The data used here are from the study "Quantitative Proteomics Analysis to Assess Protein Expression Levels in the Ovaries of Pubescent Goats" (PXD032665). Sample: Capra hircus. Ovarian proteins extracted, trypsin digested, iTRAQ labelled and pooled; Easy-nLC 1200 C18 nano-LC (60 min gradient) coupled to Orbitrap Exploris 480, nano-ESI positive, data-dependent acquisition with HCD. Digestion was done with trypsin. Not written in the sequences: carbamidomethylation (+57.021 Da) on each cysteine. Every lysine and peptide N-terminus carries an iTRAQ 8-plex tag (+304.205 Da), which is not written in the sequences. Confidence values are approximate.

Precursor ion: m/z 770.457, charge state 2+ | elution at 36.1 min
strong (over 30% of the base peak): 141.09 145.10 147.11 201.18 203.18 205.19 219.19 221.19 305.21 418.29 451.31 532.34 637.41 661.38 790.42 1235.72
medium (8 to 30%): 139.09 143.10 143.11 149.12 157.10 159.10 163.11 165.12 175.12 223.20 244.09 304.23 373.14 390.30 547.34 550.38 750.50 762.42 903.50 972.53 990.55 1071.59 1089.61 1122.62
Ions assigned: y1 at 451.31, y2 at 550.38, y3 at 637.41, y4 at 750.50, y7 at 1122.62, b1 at 418.29, b2 at 532.34, b3 at 661.38, b4 at 790.42, b5 at 903.50, b7 at 1089.61, b6-H2O at 972.53, b7-H2O at 1071.59, a1 at 390.30, a4 at 762.42, intact tag at 305.21
Peptide call: INEEISVK
Match confidence: 0.99
Molecular formula: C54[13C]14H118N16[15N]2O21
Calculated mass: 1538.9129 Da
From protein: Heteroous nuclear ribonucleoprotein U like 1 (HNRNPUL1, A0A452EQB5)
Taxon: Capra hircus
Neutral mass: 1538.899 Da
Order taken from the database: none